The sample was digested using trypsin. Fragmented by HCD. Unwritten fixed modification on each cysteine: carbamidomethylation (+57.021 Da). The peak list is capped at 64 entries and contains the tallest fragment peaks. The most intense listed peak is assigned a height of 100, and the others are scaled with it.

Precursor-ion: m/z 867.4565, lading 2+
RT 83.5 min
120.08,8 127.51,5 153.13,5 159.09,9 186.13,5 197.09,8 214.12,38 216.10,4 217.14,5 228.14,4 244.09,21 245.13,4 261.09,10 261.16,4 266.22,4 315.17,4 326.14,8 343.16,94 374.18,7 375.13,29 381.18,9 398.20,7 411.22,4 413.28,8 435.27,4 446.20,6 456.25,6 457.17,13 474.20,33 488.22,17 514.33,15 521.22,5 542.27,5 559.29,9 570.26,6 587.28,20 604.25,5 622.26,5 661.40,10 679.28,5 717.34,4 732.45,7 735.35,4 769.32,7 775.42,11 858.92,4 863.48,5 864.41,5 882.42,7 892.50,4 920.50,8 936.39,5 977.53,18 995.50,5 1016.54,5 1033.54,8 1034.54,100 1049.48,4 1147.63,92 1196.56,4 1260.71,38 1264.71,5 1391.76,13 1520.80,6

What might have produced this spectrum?
VNEMIIGGGMAFTFLK[Label:13C(6)]
Certainty: very high, 99%
Runners-up: n/a

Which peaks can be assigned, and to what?
153.13,y(1)
266.22,y(2)
413.28,y(3)
514.33,y(4)
661.40,y(5)
732.45,y(6)
863.48,y(7)
920.50,y(8)
977.53,y(9)
1034.54,y(10)
1147.63,y(11)
1260.71,y(12)
1391.76,y(13)
1520.80,y(14)
214.12,b(2)
343.16,b(3)
474.20,b(4)
587.28,b(5)
1016.54,y(10)-18
197.09,b(2)-17
326.14,b(3)-17
457.17,b(4)-17
570.26,b(5)-17
186.13,a(2)
315.17,a(3)
446.20,a(4)
559.29,a(5)
216.10,internal NE-28
217.14,internal MI-28
228.14,internal IGG
244.09,internal NE
245.13,internal MI
261.09,internal EM
261.16,internal FL
374.18,internal EMI
375.13,internal NEM
488.22,internal NEMI
120.08,immonium F

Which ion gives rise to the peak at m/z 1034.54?
m/z 1034.54 is identified as y(10), representing the last 10 residues (GGGMAFTFLK), charge 1+.

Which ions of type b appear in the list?
b2, b3, b4 and b5.

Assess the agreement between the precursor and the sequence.
Taking 867.4567 as the calculated m/z, the error equals -0.2 ppm.

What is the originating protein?
Phosphoglycerate kinase 1 (PGK1, P00558), residues 231 to 246.